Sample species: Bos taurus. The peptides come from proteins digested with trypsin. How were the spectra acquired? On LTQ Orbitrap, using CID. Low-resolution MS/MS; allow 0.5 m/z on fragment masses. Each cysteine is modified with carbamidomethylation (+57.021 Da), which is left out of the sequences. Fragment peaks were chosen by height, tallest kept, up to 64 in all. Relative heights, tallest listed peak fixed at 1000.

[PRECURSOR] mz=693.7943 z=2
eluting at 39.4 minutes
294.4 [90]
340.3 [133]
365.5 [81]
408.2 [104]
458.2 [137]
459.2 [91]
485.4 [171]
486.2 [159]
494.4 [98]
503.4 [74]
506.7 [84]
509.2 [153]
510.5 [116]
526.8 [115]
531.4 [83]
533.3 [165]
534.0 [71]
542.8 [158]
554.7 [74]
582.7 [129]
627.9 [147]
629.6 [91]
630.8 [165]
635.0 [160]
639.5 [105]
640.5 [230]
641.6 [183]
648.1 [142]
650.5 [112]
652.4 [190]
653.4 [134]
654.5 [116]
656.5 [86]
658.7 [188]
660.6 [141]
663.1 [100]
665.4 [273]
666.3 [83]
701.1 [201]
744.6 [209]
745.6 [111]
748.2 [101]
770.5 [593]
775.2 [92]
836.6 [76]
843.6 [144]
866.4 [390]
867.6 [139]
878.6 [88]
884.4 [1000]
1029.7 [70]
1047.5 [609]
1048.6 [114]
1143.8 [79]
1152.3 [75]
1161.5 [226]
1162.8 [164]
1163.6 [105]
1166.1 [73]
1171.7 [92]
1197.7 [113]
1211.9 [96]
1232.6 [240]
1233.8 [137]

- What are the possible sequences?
  GPANYNTCTTCK
Confidence in the match: confident, 99%

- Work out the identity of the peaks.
  y3: 408.2
y4: 509.2
y6: 770.5
y7: 884.4
y8: 1047.5
y9: 1161.5
y10: 1232.6
y11^2: 665.4
b4: 340.3
b5: 503.4
b8: 878.6
y7-H2O: 866.4
b5-H2O: 485.4
y7-H2O M+1: 867.6
y8 M+1: 1048.6

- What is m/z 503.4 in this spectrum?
  That peak, m/z 503.4, is b5: the first 5 residues (GPANY), charge 1+.

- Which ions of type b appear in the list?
  b4, b5 and b8.

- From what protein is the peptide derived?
  Bassoon presynaptic cytomatrix protein (BSN, E1BMN9), residues 464 to 475.